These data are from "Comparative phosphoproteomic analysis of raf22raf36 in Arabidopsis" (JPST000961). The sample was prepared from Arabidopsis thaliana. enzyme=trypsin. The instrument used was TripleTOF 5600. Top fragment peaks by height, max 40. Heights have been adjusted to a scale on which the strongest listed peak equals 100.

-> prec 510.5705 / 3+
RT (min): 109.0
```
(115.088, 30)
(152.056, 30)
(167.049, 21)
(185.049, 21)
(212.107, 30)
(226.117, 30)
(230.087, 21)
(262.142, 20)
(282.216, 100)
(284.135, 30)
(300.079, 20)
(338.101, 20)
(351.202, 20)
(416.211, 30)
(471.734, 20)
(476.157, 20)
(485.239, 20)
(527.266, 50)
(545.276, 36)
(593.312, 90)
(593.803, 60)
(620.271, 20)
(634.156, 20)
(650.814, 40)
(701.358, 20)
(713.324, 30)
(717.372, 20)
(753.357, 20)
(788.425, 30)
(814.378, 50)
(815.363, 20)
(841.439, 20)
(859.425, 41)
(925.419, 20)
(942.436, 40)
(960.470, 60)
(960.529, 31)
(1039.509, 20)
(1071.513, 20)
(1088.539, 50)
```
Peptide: NDDPQTASRPWDK
Estimated confidence: firm, 98%
Other candidates: none close
Modifications: none
Monoisotopic mass: 1528.6906 Da
Error: -0.6 ppm
Share of listed intensity explained: 32%
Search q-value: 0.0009
Neutral mass: 1528.690 Da
Explained peaks:
```
(115.088, 30) [n/a]
(152.056, 30) [n/a]
(167.049, 21) [n/a]
(185.049, 21) [n/a]
(212.107, 30) [n/a]
(226.117, 30) [n/a]
(230.087, 21) [n/a]
(262.142, 20) [y2]
(282.216, 100) [n/a]
(284.135, 30) [n/a]
(300.079, 20) [n/a]
(338.101, 20) [n/a]
(351.202, 20) [n/a]
(416.211, 30) [n/a]
(471.734, 20) [y8-H2O++]
(476.157, 20) [n/a]
(485.239, 20) [int. PQTAS]
(527.266, 50) [y4-H2O]
(545.276, 36) [y4]
(593.312, 90) [y10++]
(593.803, 60) [n/a]
(620.271, 20) [n/a]
(634.156, 20) [n/a]
(650.814, 40) [y11++]
(701.358, 20) [n/a]
(713.324, 30) [n/a]
(717.372, 20) [n/a]
(753.357, 20) [n/a]
(788.425, 30) [n/a]
(814.378, 50) [n/a]
(815.363, 20) [n/a]
(841.439, 20) [y7-H2O]
(859.425, 41) [y7]
(925.419, 20) [n/a]
(942.436, 40) [n/a]
(960.470, 60) [n/a]
(960.529, 31) [n/a]
(1039.509, 20) [n/a]
(1071.513, 20) [y9-NH3]
(1088.539, 50) [y9]
```